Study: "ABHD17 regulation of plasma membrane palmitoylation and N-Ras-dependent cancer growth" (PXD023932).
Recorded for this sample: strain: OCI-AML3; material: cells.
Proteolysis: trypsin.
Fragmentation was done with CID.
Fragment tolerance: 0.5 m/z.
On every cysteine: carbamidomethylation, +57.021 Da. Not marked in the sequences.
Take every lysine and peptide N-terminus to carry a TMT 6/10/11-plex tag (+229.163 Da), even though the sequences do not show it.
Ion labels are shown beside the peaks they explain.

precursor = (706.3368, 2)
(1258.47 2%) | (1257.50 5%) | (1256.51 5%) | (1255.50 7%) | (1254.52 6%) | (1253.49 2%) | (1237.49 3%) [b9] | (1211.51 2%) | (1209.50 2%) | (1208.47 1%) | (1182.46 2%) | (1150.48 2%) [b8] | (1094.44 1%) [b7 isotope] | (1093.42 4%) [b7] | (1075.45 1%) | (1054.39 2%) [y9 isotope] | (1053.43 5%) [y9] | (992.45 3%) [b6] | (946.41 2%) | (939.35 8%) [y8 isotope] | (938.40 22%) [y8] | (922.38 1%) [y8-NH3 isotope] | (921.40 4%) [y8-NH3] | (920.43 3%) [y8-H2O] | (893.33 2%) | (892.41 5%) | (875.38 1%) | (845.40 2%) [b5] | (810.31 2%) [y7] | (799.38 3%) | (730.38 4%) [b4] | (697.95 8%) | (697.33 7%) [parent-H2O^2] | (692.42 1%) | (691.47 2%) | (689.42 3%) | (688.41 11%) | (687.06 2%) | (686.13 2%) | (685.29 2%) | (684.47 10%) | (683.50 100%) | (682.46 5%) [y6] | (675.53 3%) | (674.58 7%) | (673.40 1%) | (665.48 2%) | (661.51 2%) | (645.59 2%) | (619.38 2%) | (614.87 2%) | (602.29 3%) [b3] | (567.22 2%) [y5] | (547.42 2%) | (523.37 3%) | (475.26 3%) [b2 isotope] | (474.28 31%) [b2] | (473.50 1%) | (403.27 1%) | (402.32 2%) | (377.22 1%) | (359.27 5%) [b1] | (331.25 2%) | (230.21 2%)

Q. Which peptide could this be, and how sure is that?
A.
* EDQQS[Formyl]FTGSR | 0.90

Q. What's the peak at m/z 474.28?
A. That peak, m/z 474.28, is b2: the first 2 residues (ED), charge 1+.

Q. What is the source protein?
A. Linker for activation of T-cells family member 2 (LAT2, Q9GZY6), residues 47 to 56.

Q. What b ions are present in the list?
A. b1, b2, b3, b4, b5, b6, b7, b8 and b9.

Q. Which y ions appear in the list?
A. y5, y6, y7, y8 and y9.